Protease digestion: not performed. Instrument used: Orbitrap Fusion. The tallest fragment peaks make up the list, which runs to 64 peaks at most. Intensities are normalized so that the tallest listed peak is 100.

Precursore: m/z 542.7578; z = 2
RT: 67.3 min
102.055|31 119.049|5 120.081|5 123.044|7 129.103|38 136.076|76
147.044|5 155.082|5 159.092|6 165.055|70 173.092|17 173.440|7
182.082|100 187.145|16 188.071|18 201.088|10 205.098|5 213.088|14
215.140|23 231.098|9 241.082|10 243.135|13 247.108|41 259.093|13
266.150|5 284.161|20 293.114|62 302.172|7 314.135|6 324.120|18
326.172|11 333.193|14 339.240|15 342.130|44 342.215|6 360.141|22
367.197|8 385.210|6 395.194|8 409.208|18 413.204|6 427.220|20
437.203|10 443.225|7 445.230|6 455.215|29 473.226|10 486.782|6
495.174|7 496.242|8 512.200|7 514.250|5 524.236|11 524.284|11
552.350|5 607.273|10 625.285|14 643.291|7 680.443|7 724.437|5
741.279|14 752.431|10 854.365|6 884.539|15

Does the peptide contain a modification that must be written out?
No reportable modification.

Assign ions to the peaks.
182.082 → y1
259.093 → b2
360.141 → b3
473.226 → b4
293.114 → y2-H2O
241.082 → b2-H2O
342.130 → b3-H2O
455.215 → b4-H2O
643.291 → b6-H2O
102.055 → a1
231.098 → a2
445.230 → a4
284.161 → int TLS-H2O
302.172 → int TLS
136.076 → imm(Y)

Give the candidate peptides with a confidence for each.
EETLSTLEY
Confidence: 0.98

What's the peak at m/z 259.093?
m/z 259.093 is b2: the first 2 residues (EE), charge 1+.

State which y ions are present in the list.
y1.

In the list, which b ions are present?
b2, b3 and b4.